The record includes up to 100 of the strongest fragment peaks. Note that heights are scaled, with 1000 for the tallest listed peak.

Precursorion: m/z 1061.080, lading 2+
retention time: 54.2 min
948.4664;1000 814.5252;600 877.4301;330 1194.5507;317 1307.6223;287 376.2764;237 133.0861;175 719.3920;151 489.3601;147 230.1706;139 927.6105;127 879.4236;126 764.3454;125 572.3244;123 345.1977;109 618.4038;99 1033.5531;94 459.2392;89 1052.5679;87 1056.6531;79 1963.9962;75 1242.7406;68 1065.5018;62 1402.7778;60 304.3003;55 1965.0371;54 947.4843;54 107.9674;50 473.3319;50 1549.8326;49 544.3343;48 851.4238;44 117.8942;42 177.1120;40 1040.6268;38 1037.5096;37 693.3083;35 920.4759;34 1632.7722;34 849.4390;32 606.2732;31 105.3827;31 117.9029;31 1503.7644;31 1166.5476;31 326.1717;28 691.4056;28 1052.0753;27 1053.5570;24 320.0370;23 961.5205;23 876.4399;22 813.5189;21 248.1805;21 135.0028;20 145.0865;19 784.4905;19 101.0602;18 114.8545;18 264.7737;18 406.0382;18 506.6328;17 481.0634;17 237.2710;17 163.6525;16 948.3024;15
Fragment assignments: 230.17 (tag ion); 326.17 (int. PVE); 345.20 (b1); 376.28 (y1); 459.24 (b2); 489.36 (y2); 544.33 (a3); 572.32 (b3); 618.40 (y3); 719.39 (b4); 814.53 (y5); 851.42 (a5); 879.42 (b5); 927.61 (y6); 1037.51 (a6); 1052.08 (precursor-H2O++); 1052.57 (precursor-NH3++); 1056.65 (y7); 1065.50 (b6); 1166.55 (a7); 1194.55 (b7); 1242.74 (y8); 1307.62 (b8); 1503.76 (b10); 1549.83 (y10)
Call: [TMT6plex]-DNLFC[Carbamidomethyl]WEIPVEIK[TMT6plex]
Assignment confidence: almost certain, 99%
Theoretical neutral mass: 2120.1382 Da
Share of listed intensity explained: 53%
Backbone bonds with an ion: 11 of 12
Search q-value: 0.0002
Protein's organism: Rattus norvegicus
Precursor neutral mass: 2120.145 Da
Order not fixed by the main ion series: P9-V10

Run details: This one is from Rattus norvegicus. Recorded for this sample: material: adenohypophysis; multiplexed conditions: negative control and GnRH (gonadorelin) treated. Protease: trypsin. Mass spectrometer: Q Exactive HF. Fragmentation method: HCD.